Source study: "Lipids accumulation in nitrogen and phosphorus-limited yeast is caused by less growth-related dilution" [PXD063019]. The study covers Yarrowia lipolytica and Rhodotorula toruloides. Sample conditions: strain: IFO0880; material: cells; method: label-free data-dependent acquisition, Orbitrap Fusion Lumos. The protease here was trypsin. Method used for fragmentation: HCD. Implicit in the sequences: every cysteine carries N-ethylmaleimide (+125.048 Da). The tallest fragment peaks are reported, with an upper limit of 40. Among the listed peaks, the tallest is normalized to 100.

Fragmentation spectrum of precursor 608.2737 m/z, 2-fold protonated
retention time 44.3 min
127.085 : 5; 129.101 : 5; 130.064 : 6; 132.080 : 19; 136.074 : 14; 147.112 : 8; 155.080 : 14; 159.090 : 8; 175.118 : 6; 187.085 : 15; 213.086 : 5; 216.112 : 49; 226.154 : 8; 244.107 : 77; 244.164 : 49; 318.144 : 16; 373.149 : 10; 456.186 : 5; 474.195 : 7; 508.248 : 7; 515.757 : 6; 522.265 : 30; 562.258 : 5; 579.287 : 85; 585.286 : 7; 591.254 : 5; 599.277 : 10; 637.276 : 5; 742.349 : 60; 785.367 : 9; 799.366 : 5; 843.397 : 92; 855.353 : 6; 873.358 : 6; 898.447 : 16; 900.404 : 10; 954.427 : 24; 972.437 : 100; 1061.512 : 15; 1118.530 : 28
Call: GWETYGPSYR
Assignment confidence: 0.99
Also possible: none close
Mods: none; Error: -2.3 ppm; Matched intensity: 71%; Neutral mass: 1214.533 Da
Peaks accounted for: 127.085 int GP-28, 136.074 imm Y, 155.080 int GP, 159.090 imm W, 175.118 y(1), 216.112 a(2), 244.107 b(2), 318.144 int YGP, 373.149 b(3), 456.186 b(4)-18, 474.195 b(4), 522.265 y(4), 562.258 y(5)-17, 579.287 y(5), 742.349 y(6), 843.397 y(7), 954.427 y(8)-18, 972.437 y(8)